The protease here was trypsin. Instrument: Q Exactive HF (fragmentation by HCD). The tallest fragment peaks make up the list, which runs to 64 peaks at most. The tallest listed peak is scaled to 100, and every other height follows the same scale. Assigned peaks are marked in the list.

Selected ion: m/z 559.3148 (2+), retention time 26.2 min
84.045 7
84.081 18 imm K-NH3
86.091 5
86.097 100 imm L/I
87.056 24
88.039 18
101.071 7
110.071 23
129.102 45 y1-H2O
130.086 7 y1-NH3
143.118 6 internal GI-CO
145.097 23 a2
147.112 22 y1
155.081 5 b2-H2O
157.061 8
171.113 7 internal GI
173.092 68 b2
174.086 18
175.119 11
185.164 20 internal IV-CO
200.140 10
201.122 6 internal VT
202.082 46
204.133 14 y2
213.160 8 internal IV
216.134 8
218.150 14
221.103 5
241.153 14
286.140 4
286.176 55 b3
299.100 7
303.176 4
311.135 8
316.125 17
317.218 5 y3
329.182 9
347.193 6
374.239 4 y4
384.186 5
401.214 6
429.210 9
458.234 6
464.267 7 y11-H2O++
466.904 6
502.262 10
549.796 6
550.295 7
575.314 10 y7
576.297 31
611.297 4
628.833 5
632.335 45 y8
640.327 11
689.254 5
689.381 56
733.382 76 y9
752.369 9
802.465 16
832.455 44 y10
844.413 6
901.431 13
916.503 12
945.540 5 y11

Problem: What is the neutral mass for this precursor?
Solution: 1116.615 Da = 2 × (m/z − 1.00728).

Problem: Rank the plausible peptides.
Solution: TAIVTGGGSGIGK
Confidence: almost certain, 99%
Probable second peptide in the scan: NSNILTQEAK/2 at m/z 559.30, with b2 202.08, y2 218.15, b3 316.13, y3 347.19, b4 429.21, y5 576.30, y6 689.38, y7 802.47, y8 916.50